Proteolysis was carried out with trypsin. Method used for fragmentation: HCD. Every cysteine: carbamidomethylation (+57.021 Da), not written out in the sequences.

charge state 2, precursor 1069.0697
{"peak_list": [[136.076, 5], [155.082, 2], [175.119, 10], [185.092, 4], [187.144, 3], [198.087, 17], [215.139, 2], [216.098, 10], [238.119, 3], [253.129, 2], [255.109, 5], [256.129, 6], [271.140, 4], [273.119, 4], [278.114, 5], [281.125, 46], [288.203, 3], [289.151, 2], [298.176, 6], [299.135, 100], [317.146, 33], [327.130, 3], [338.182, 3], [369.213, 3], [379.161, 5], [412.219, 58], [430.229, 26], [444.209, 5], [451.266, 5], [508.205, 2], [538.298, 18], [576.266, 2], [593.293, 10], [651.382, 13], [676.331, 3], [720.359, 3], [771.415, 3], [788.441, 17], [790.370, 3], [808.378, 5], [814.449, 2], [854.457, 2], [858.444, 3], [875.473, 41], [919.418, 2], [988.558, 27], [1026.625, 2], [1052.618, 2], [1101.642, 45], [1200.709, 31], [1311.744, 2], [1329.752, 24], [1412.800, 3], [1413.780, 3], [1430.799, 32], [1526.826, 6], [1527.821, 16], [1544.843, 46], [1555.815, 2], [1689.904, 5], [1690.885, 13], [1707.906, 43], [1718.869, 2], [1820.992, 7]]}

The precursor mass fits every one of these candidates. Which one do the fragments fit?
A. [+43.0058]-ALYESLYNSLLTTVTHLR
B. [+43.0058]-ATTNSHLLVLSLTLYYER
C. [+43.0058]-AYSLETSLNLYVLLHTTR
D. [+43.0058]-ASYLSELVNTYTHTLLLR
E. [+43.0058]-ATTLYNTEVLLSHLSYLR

Answer: E
Count of matched b and y ions: 3 for A, 4 for B, 2 for C, 2 for D and 21 for E.

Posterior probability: 0.99
Matched peaks:
- 175.119: y(1)
- 288.203: y(2)
- 451.266: y(3)
- 538.298: y(4)
- 651.382: y(5)
- 788.441: y(6)
- 875.473: y(7)
- 988.558: y(8)
- 1101.642: y(9)
- 1200.709: y(10)
- 1329.752: y(11)
- 1430.799: y(12)
- 1544.843: y(13)
- 1707.906: y(14)
- 854.457: y(14) 2+
- 1820.992: y(15)
- 216.098: b(2)
- 317.146: b(3)
- 430.229: b(4)
- 593.293: b(5)
- 808.378: b(7)
- 771.415: y(6)-NH3
- 858.444: y(7)-NH3
- 1311.744: y(11)-H2O
- 1412.800: y(12)-H2O
- 1413.780: y(12)-NH3
- 1526.826: y(13)-H2O
- 1527.821: y(13)-NH3
- 1689.904: y(14)-H2O
- 1690.885: y(14)-NH3
- 198.087: b(2)-H2O
- 299.135: b(3)-H2O
- 412.219: b(4)-H2O
- 790.370: b(7)-H2O
- 919.418: b(8)-H2O
- 289.151: a(3)
- 187.144: TL-CO internal
- 215.139: TL internal
- 278.114: YN internal
- 338.182: LSH internal
- 379.161: YNT internal
- 444.209: NTEV internal
- 508.205: YNTE internal
- 136.076: Y immonium